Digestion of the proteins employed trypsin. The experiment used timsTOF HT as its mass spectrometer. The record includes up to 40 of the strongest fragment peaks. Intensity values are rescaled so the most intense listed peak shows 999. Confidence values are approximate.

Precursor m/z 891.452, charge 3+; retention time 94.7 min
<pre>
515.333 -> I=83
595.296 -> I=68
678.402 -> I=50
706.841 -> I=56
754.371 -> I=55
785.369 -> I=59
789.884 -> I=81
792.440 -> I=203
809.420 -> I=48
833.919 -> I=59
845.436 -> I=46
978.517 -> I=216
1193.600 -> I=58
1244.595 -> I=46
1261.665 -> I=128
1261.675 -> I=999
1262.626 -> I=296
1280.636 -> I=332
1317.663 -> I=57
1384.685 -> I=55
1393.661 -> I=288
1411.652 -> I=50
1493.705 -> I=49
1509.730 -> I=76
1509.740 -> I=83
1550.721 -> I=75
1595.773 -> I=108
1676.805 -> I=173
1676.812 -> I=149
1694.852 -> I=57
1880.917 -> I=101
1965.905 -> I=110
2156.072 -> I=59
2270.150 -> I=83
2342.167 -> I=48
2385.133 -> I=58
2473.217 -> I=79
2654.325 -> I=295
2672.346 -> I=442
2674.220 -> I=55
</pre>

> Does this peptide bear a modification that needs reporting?
The answer is no.

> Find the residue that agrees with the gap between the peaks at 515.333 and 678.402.
The separation is 163.069, consistent with tyrosine (Y) at residue mass 163.063.

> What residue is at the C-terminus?
Arginine (R)

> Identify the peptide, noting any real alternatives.
SLMANDTHLPLSMPSVWNYVQIR (confidence 99%)

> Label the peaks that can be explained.
515.33 y4
678.40 y5
792.44 y6
845.44 y14++
978.52 y7
1193.60 b11
1261.67 y10
1262.63 b12-H2O
1280.64 b12
1393.66 b13-H2O
1411.65 b13
1595.77 b15
1676.81 b16-H2O
1694.85 b16
1880.92 b17
2156.07 y18
2270.15 y19
2385.13 b21
2672.35 precursor